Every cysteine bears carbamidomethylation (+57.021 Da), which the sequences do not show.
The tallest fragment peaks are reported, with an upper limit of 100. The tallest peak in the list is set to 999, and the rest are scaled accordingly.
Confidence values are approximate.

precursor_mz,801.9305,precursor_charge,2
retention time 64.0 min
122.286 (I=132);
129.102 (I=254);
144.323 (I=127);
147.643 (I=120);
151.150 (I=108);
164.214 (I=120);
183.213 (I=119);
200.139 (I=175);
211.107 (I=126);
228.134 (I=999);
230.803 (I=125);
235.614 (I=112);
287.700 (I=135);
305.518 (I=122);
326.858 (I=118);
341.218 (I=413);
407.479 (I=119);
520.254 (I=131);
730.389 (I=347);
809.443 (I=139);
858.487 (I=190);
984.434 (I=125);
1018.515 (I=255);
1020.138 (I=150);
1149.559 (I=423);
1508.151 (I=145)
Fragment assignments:
ion	m/z
y4	520.254
y6	730.389
y7	858.487
y8	1018.515
y9	1149.559
b2	228.134
b3	341.218
y1-H2O	129.102
b2-NH3	211.107
a2	200.139
Likeliest peptide: LNIIMCKPIVCNK - near certain
Modifications: only the fixed ones | Molecular formula: C69H123N19O18S3 | Calculated monoisotopic mass: 1601.8456 Da | Matched intensity: 62% | Bonds covered: 7 of 12 | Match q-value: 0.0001 | Measured neutral mass: 1601.846 Da | Order not shown by the fragments: L1-N2, P8-I9, V10-K13

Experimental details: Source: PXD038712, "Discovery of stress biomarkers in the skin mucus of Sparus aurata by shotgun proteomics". Species: Sparus aurata. The sample: material: skin mucus; treatment: hypoxia. The enzyme used for digestion was trypsin. Tandem mass spectra were obtained on Q Exactive.